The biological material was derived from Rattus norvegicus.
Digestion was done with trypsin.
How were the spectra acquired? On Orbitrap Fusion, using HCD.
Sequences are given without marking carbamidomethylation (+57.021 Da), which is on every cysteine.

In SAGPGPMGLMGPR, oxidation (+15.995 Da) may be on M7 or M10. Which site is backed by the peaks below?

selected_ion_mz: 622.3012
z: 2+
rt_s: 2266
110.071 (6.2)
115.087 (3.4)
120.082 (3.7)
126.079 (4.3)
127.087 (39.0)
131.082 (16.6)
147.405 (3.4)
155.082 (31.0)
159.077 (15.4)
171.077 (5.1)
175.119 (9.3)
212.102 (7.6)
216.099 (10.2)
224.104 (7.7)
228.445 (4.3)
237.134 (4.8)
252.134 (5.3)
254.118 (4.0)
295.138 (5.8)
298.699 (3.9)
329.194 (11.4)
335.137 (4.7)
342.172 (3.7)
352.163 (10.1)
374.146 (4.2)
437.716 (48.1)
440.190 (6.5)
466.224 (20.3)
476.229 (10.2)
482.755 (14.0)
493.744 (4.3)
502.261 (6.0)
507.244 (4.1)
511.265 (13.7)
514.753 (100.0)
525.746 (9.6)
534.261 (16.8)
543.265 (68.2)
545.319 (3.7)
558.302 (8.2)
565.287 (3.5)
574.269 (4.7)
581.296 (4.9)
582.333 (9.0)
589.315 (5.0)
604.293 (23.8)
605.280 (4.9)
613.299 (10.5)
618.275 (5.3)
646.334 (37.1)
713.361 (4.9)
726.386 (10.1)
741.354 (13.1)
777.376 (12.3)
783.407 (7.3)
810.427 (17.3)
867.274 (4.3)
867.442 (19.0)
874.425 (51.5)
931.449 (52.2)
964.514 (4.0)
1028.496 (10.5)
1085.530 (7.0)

The site of modification is M10; the peptide is SAGPGPMGLM[Oxidation]GPR. y4 at 476.229, y5 at 589.315 and y6 at 646.334 can be explained by M10 but not by M7.

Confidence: 0.98
Labelled peaks: 175.119: y1, 329.194: y3, 476.229: y4, 589.315: y5, 646.334: y6, 777.376: y7, 874.425: y8, 437.716: y8²⁺, 931.449: y9, 466.224: y9²⁺, 1028.496: y10, 514.753: y10²⁺, 1085.530: y11, 543.265: y11²⁺, 159.077: b2, 216.099: b3, 582.333: y6-CH4SO, 810.427: y8-CH4SO, 482.755: y10-CH4SO²⁺, 511.265: y11-CH4SO²⁺, 295.138: b4-H2O, 352.163: b5-H2O, 131.082: a2, 613.299: p-H2O²⁺, 127.087: internal GP-CO, 155.082: internal GP, 212.102: internal GPG, 252.134: internal PGP